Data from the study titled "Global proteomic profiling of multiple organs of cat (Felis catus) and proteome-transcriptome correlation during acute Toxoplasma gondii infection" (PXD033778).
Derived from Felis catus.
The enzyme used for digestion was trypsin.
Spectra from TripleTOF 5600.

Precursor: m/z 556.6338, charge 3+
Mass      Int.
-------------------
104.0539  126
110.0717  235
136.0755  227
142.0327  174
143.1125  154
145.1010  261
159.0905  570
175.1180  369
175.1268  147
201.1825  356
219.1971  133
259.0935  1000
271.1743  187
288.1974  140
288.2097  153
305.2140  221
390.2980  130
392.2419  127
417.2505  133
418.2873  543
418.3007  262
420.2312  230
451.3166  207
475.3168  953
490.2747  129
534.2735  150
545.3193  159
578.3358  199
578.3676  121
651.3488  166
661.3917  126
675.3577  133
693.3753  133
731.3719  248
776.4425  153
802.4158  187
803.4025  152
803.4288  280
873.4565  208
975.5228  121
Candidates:
1. (+304.21)-LGMSTAAWQEIR with an M+1 precursor (90%)
Mods: an iTRAQ 8-plex tag on the N-terminus
Elemental formula: C66[13C]7H119N20[15N]O21S
Monoisotopic mass: 1665.8815 Da
Bonds covered: 8 of 11
Order taken from the database: M3-T5, W8-Q9
Peaks accounted for:
  104.0539 imm M
  159.0905 imm W
  175.1180 y1
  271.1743 y2-NH3
  288.1974 y2
  305.2140 intact tag
  390.2980 a1
  417.2505 y3
  418.3007 b1
  475.3168 b2
  578.3676 a3
  731.3719 y5
  776.4425 b5-H2O
  802.4158 y6
  873.4565 y7